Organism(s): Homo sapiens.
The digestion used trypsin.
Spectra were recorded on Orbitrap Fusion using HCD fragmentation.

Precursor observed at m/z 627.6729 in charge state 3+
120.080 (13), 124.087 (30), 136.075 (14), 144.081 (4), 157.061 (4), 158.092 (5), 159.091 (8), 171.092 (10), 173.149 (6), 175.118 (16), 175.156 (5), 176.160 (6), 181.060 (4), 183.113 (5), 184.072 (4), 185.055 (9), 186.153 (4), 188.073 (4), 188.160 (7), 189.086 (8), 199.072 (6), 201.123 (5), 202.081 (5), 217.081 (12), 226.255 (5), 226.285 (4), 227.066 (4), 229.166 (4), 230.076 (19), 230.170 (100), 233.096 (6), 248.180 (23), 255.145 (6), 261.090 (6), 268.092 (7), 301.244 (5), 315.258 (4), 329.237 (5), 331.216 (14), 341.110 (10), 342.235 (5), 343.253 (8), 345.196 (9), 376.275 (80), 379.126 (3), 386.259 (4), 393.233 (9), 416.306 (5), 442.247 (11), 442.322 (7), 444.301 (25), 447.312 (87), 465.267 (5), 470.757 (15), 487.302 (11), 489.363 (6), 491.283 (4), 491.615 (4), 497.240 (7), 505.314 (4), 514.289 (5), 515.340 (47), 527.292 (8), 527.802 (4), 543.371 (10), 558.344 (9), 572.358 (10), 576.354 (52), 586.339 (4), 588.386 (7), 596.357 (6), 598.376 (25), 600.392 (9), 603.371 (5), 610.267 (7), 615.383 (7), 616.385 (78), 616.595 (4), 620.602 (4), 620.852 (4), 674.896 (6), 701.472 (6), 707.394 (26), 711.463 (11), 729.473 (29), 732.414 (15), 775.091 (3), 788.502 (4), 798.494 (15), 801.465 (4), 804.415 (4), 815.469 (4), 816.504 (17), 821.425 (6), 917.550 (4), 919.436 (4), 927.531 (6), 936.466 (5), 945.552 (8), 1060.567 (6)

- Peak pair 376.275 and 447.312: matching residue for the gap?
  The residue matching the gap of 71.037 is alanine (A), residue mass 71.037.

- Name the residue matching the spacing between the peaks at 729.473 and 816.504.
  Gap of 87.031 observed, consistent with residue mass 87.032 for serine (S).

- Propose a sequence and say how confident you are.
  [+229.1629]-TLATLSEN[+0.9840]NMEAK[+229.1629] - 95%

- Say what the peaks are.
  183.113 -> LS-H2O internal | 189.086 -> SE-CO internal | 199.072 -> SE-H2O internal | 201.123 -> LS internal | 202.081 -> N[+0.9840]N-CO internal | 217.081 -> SE internal | 230.076 -> N[+0.9840]N internal | 230.170 -> cleaved tag | 233.096 -> ME-CO internal | 261.090 -> ME internal | 331.216 -> b1 | 345.196 -> y4-H2O²⁺ | 376.275 -> y1 | 416.306 -> a2 | 444.301 -> b2 | 447.312 -> y2 | 515.340 -> b3 | 558.344 -> y3-H2O | 576.354 -> y3 | 598.376 -> b4-H2O | 616.385 -> b4 | 701.472 -> a5 | 707.394 -> y4 | 711.463 -> b5-H2O | 729.473 -> b5 | 788.502 -> a6 | 798.494 -> b6-H2O | 804.415 -> y5-NH3 | 816.504 -> b6 | 917.550 -> a7 | 919.436 -> y6-NH3 | 927.531 -> b7-H2O | 936.466 -> y6 | 945.552 -> b7 | 1060.567 -> b8

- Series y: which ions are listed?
  y1, y2, y3, y4 and y6.

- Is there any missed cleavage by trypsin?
  There are none.

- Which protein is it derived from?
  Large ribosomal subunit protein mL46 (MRPL46, Q9H2W6), residues 191 to 203.

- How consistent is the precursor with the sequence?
  By calculation the m/z is 627.6728, which means an error of +0.1 ppm.